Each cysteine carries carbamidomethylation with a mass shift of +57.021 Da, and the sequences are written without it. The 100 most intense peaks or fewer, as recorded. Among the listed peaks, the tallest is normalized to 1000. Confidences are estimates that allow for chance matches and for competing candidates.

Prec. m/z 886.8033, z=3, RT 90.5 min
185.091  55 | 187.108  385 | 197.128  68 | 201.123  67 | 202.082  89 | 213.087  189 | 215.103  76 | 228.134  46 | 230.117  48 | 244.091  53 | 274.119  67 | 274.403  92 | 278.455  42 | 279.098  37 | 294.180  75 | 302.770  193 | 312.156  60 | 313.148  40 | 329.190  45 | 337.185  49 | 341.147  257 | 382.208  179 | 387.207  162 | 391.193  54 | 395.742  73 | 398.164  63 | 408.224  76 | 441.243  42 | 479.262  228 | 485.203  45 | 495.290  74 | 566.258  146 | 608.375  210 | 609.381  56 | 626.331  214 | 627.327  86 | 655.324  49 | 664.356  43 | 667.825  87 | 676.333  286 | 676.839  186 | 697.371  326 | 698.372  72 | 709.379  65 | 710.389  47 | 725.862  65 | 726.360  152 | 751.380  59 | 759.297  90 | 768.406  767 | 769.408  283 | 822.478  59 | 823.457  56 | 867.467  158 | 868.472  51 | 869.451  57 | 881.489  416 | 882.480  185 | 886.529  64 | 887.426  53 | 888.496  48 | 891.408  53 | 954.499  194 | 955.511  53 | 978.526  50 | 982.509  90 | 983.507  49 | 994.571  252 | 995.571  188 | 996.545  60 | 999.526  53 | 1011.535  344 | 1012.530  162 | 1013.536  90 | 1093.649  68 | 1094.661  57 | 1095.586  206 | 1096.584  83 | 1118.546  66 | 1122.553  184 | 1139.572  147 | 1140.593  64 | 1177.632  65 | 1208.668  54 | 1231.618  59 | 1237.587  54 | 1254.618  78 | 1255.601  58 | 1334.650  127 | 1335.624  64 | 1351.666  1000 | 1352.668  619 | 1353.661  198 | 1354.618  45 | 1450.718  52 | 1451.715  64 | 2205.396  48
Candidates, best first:
- DVPVGQLLCIIVPDQGSVAAFANFK, 0.99
Chemical formula: C121H192N30O35S
Calculated mass: 2657.3887 Da
Matched intensity: 71%
Protein: dihydrolipoyllysine-residue acetyltransferase (Dlat, Q9VM14)
Protein's organism: Drosophila melanogaster
Order taken from the database: D1-V2, V4-L7, F24-K25
Explained peaks: [(185.091, "internal PD-CO"), (187.108, "a2"), (197.128, "internal VP"), (213.087, "internal PD"), (215.103, "b2"), (244.091, "internal DQ"), (294.180, "y2"), (312.156, "b3"), (341.147, "internal PDQ"), (382.208, "internal PVGQ"), (387.207, "internal LLC"), (391.193, "y3-NH3"), (398.164, "internal PDQG"), (408.224, "y3"), (479.262, "y4"), (485.203, "internal PDQGS"), (495.290, "internal PVGQL"), (608.375, "internal PVGQLL"), (609.381, "internal PVGQLL isotope"), (626.331, "y5"), (667.825, "y13-NH3++"), (676.333, "y13++"), (676.839, "y13++ isotope"), (697.371, "y6"), (698.372, "y6 isotope"), (709.379, "b7"), (710.389, "b7 isotope"), (725.862, "y14++"), (751.380, "y7-NH3"), (768.406, "y7"), (769.408, "y7 isotope"), (822.478, "b8"), (867.467, "y8"), (868.472, "y8 isotope"), (954.499, "y9"), (955.511, "y9 isotope"), (982.509, "b9"), (983.507, "b9 isotope"), (1011.535, "y10"), (1012.530, "y10 isotope"), (1013.536, "y10 2nd isotope"), (1095.586, "b10"), (1096.584, "b10 isotope"), (1122.553, "y11-NH3"), (1139.572, "y11"), (1208.668, "b11"), (1237.587, "y12-NH3"), (1254.618, "y12"), (1334.650, "y13-NH3"), (1351.666, "y13"), (1352.668, "y13 isotope"), (1353.661, "y13 2nd isotope"), (1450.718, "y14"), (1451.715, "y14 isotope")]

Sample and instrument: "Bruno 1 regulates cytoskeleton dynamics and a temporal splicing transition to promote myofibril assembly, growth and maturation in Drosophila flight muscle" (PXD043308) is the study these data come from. The sample originates from Drosophila melanogaster. The protease here was trypsin. Instrument: Q Exactive HF; fragmentation: HCD.